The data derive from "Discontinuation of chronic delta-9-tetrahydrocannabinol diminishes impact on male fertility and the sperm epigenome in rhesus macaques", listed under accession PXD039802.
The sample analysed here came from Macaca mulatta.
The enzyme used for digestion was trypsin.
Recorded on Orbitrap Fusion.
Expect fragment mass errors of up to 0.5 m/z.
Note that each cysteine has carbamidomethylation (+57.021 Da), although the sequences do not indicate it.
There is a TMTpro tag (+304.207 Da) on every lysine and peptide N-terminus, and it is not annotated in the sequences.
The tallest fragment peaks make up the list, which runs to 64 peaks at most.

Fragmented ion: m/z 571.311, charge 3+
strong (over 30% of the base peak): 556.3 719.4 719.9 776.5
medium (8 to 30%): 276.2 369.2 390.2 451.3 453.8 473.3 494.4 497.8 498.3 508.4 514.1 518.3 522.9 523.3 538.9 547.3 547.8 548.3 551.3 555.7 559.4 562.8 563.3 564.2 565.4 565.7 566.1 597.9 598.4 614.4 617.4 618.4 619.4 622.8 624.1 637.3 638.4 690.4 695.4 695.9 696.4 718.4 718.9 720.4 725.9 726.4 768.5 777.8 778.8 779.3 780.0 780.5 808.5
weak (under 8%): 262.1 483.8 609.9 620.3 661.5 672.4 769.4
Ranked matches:
1. M(ox)WVTGVVTQGASR (confidence 99%)
Backbone bonds with an ion: 6 of 12
Protein's organism: Macaca mulatta
Observed mass: 1710.911 Da
Assigned peaks: 262.1 -> y2, 390.2 -> y4, 497.8 -> b6²⁺, 518.3 -> y5, 547.3 -> b7²⁺, 597.9 -> b8²⁺, 619.4 -> y6, 690.4 -> b10²⁺, 718.4 -> y7, 719.4 -> b3-H2O, 725.9 -> b11²⁺